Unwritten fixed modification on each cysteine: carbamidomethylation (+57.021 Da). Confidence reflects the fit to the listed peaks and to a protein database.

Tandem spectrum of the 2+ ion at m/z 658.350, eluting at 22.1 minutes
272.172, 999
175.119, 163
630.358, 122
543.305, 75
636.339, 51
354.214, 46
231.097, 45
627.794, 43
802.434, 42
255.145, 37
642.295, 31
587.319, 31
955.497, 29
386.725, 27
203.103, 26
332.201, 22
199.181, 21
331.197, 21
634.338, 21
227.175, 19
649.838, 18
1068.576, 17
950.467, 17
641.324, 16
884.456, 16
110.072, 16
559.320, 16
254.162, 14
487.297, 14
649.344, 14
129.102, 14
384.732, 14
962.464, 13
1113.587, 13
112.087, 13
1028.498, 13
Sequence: TELAEREAQLR (confidence 0.99)
Mods: none
Molecular formula: C54H94N18O20
Calculated monoisotopic mass: 1314.6892 Da
Explained intensity: 22%
Backbone bonds with an ion: 5 of 10
Protein: Membrane protein (Partial) putative signaling pathway G-protein coupled receptor protein (FRAAL0521, Q0RTA5)
Organism: Frankia alni
Peaks accounted for:
y1: 175.119
y4: 487.297
y6^2+: 386.725
y9^2+: 543.305
b2: 231.097
b9: 1028.498
y7-17: 884.456
y8-17: 955.497
y9-17: 1068.576
a2: 203.103
precursor-18^2+: 649.344
precursor-17^2+: 649.838
R-17 immonium: 112.087

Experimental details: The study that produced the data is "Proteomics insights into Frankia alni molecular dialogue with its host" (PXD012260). The sample analysed here came from Frankia alni ACN14a. The sample: strain: ACN14a. Enzyme: trypsin. For these measurements the instrument was Q Exactive.